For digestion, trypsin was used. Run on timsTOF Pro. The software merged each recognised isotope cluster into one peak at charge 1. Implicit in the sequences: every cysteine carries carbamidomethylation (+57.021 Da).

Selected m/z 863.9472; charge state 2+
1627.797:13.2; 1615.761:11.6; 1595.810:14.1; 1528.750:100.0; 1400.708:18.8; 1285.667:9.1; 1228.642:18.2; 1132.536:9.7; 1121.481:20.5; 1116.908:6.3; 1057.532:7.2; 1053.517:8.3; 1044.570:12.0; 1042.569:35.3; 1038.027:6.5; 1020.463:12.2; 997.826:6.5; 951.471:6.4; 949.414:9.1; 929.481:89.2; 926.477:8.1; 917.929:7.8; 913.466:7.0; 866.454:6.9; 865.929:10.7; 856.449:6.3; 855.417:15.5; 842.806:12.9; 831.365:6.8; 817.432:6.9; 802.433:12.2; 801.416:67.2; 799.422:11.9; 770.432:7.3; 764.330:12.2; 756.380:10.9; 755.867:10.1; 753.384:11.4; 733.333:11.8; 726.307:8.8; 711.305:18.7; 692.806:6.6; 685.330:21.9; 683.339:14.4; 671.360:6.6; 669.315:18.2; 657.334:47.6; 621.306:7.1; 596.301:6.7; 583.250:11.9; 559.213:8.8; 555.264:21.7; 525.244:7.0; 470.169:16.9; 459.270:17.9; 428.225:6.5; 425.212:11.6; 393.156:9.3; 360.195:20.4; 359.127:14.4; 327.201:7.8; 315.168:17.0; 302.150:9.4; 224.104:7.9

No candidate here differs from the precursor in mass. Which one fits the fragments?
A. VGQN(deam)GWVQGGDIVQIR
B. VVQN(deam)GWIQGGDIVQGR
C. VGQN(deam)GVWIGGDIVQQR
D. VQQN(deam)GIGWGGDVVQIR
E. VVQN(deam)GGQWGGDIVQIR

It is B, VVQN(deam)GWIQGGDIVQGR.

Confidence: 99%
Fragment assignments:
327.20 b3
360.20 y3
459.27 y4
657.33 a6
685.33 b6
755.87 y14-H2O 2+
756.38 y14-NH3 2+
801.42 y8
926.48 b8
929.48 y9
1042.57 y10
1228.64 y11
1285.67 y12
1400.71 y13
1528.75 y14
1627.80 y15